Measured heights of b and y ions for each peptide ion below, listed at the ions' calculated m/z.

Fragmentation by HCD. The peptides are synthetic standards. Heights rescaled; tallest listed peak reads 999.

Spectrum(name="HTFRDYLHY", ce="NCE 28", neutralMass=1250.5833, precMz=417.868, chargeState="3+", peak_list={182.081: (639, "y1"), 239.114: (120, "b2"), 271.645: (40, "b4^2"), 319.140: (320, "y2"), 329.159: (190, "b5^2"), 410.690: (559, "b6^2"), 432.224: (40, "y3"), 467.233: (999, "b7^2"), 507.246: (160, "y7^2"), 535.762: (340, "b8^2"), 542.283: (10, "b4"), 557.769: (579, "y8^2"), 595.287: (30, "y4"), 657.310: (40, "b5"), 710.314: (30, "y5"), 820.374: (200, "b6"), 933.458: (490, "b7")})

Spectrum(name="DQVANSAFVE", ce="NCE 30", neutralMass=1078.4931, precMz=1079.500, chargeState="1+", peak_list={244.093: (999, "b2"), 343.161: (759, "b3"), 414.198: (350, "b4"), 528.241: (180, "b5"), 615.273: (310, "b6"), 686.310: (130, "b7"), 833.379: (220, "b8")})

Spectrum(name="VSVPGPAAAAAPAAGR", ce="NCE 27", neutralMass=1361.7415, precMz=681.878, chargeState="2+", peak_list={462.257: (80, "y11^2"), 471.267: (50, "y5"), 490.767: (20, "y12^2"), 539.294: (999, "y13^2"), 542.305: (40, "y6"), 588.828: (90, "y14^2"), 613.342: (50, "y7"), 684.379: (80, "y8"), 755.416: (50, "y9"), 826.453: (10, "y10"), 923.506: (40, "y11"), 980.527: (40, "y12"), 1077.580: (130, "y13")})

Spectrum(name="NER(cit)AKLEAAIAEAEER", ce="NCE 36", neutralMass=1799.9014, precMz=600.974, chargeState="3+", peak_list={175.119: (160, "y1"), 244.093: (130, "b2"), 304.162: (240, "y2"), 401.178: (80, "b3"), 421.722: (20, "b7^2"), 433.204: (80, "y3"), 457.241: (50, "b8^2"), 472.215: (60, "b4"), 492.759: (30, "b9^2"), 504.241: (410, "y4"), 600.310: (10, "b5"), 633.284: (460, "y5"), 665.354: (10, "y12^2"), 700.873: (10, "y13^2"), 704.321: (999, "y6"), 713.394: (30, "b6"), 817.405: (260, "y7"), 842.437: (30, "b7"), 888.442: (110, "y8"), 913.474: (50, "b8"), 959.479: (70, "y9"), 984.511: (100, "b9"), 1088.522: (60, "y10"), 1201.606: (30, "y11")})

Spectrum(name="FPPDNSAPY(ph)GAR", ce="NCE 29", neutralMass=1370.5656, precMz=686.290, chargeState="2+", peak_list={175.119: (20, "y1"), 245.128: (150, "b2"), 457.208: (10, "b4"), 564.229: (130, "y10^2"), 612.756: (999, "y11^2"), 643.260: (140, "y5"), 714.297: (70, "y6"), 729.320: (20, "b7"), 801.329: (60, "y7"), 915.372: (80, "y8"), 1030.399: (40, "y9"), 1127.452: (669, "y10")})

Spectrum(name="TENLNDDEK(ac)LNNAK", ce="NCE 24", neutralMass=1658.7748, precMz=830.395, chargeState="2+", peak_list={147.113: (90, "y1"), 218.150: (140, "y2"), 231.098: (300, "b2"), 332.193: (160, "y3"), 345.140: (509, "b3"), 446.236: (470, "y4"), 458.225: (230, "b4"), 559.320: (330, "y5"), 572.267: (80, "b5"), 601.786: (50, "y10^2"), 658.328: (60, "y11^2"), 687.294: (90, "b6"), 715.350: (450, "y12^2"), 729.425: (250, "y6"), 757.342: (40, "b13^2"), 779.871: (20, "y13^2"), 802.321: (60, "b7"), 858.468: (170, "y7"), 931.364: (60, "b8"), 973.495: (300, "y8"), 1088.522: (460, "y9"), 1101.469: (70, "b9"), 1202.565: (999, "y10"), 1214.554: (80, "b10"), 1315.649: (250, "y11"), 1328.596: (30, "b11"), 1429.692: (190, "y12"), 1442.639: (10, "b12"), 1513.677: (40, "b13")})

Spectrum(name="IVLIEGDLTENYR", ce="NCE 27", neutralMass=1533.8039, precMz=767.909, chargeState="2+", peak_list={175.119: (50, "y1"), 213.160: (549, "b2"), 326.244: (549, "b3"), 338.182: (40, "y2"), 439.328: (70, "b4"), 452.225: (50, "y3"), 568.370: (60, "b5"), 581.268: (60, "y4"), 605.291: (60, "y10^2"), 661.833: (100, "y11^2"), 682.315: (130, "y5"), 795.400: (100, "y6"), 910.427: (60, "y7"), 967.448: (619, "y8"), 1096.491: (999, "y9"), 1209.575: (490, "y10"), 1322.659: (430, "y11")})

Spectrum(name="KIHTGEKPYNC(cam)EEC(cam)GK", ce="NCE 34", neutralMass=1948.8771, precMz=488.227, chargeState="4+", peak_list={147.113: (387, "y1"), 204.134: (653, "y2"), 364.165: (897, "y3"), 379.245: (204, "b3"), 390.208: (163, "b10^3"), 391.644: (184, "y6^2"), 446.256: (102, "b8^2"), 493.208: (999, "y4"), 527.788: (163, "b9^2"), 578.724: (82, "y9^2"), 584.809: (163, "b10^2"), 601.931: (122, "b15^3"), 607.935: (102, "y15^3"), 622.250: (815, "y5"), 642.771: (143, "y10^2"), 664.824: (102, "b11^2"), 666.357: (82, "b6"), 729.346: (61, "b12^2"), 735.803: (163, "y12^2"), 782.281: (877, "y6"), 786.327: (184, "y13^2"), 793.867: (61, "b13^2"), 896.324: (184, "y7"), 1156.440: (285, "y9")})

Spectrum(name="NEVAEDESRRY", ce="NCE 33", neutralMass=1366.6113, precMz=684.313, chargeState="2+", peak_list={182.081: (10, "y1"), 244.093: (999, "b2"), 338.182: (90, "y2"), 343.161: (470, "b3"), 355.683: (440, "y5^2"), 413.196: (270, "y6^2"), 414.198: (130, "b4"), 477.717: (50, "y7^2"), 513.236: (120, "y8^2"), 543.241: (50, "b5"), 562.770: (729, "y9^2"), 581.315: (110, "y4"), 593.776: (240, "b10^2"), 627.291: (130, "y10^2"), 658.268: (80, "b6"), 710.358: (240, "y5"), 787.310: (20, "b7"), 825.385: (80, "y6"), 954.428: (60, "y7"), 1025.465: (120, "y8"), 1030.444: (40, "b9"), 1124.533: (30, "y9")})

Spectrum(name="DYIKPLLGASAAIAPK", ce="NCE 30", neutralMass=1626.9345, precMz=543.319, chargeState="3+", peak_list={147.113: (80, "y1"), 244.166: (619, "y2"), 250.166: (20, "y5^2"), 279.098: (519, "b2"), 285.684: (20, "y6^2"), 315.203: (400, "y3"), 329.200: (190, "y7^2"), 364.719: (60, "y8^2"), 365.710: (20, "b6^2"), 392.182: (170, "b3"), 422.252: (60, "b7^2"), 428.287: (270, "y4"), 449.771: (30, "y10^2"), 450.763: (120, "b8^2"), 486.282: (90, "b9^2"), 499.324: (729, "y5"), 520.277: (50, "b4"), 529.798: (80, "b10^2"), 554.840: (260, "y12^2"), 565.316: (20, "b11^2"), 570.361: (529, "y6"), 600.835: (40, "b12^2"), 617.329: (40, "b5"), 618.887: (310, "y13^2"), 657.393: (999, "y7"), 675.429: (300, "y14^2"), 728.430: (220, "y8"), 730.413: (659, "b6"), 785.452: (799, "y9"), 843.497: (190, "b7"), 898.536: (80, "y10"), 900.519: (370, "b8"), 971.556: (120, "b9"), 1058.588: (20, "b10"), 1108.672: (150, "y12"), 1200.662: (20, "b12")})

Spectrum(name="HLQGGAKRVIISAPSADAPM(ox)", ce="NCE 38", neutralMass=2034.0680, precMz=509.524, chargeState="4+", peak_list={166.053: (270, "y1"), 251.150: (380, "b2"), 263.106: (999, "y2"), 334.143: (40, "y3"), 379.209: (40, "b3"), 420.923: (10, "b12^3"), 424.746: (20, "b8^2"), 436.230: (10, "b4"), 444.602: (30, "b13^3"), 474.280: (30, "b9^2"), 476.953: (20, "b14^3"), 530.822: (90, "b10^2"), 564.289: (10, "b6"), 587.364: (60, "b11^2"), 630.880: (110, "b12^2"), 666.399: (310, "b13^2"), 704.292: (10, "y7"), 714.925: (10, "b14^2"), 758.441: (40, "b15^2"), 851.473: (50, "b17^2"), 1331.791: (10, "b13")})

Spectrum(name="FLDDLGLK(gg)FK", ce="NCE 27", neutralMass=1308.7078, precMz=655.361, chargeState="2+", peak_list={147.113: (40, "y1"), 261.160: (310, "b2"), 294.181: (110, "y2"), 376.187: (130, "b3"), 410.258: (10, "y6^2"), 491.214: (200, "b4"), 525.285: (70, "y8^2"), 536.319: (160, "y3"), 581.827: (90, "y9^2"), 604.298: (70, "b5"), 649.403: (100, "y4"), 661.319: (40, "b6"), 706.425: (619, "y5"), 774.403: (30, "b7"), 819.509: (190, "y6"), 934.536: (200, "y7"), 1016.541: (60, "b8"), 1049.563: (999, "y8"), 1162.647: (90, "y9"), 1163.609: (60, "b9")})

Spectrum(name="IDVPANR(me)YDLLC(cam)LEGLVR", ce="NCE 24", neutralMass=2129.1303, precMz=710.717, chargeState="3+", peak_list={229.118: (140, "b2"), 328.187: (90, "b3"), 423.729: (40, "y7^2"), 444.293: (50, "y4"), 480.271: (20, "y8^2"), 573.336: (70, "y5"), 586.309: (40, "b10^2"), 642.851: (30, "b11^2"), 686.420: (60, "y6"), 722.866: (30, "b12^2"), 817.938: (10, "y13^2"), 843.930: (10, "b14^2"), 846.450: (110, "y7"), 853.456: (40, "y14^2"), 901.983: (999, "y15^2"), 951.517: (140, "y16^2"), 959.534: (20, "y8"), 1009.030: (110, "y17^2"), 1058.526: (10, "b9"), 1072.618: (10, "y9"), 1171.611: (30, "b10"), 1284.695: (20, "b11")})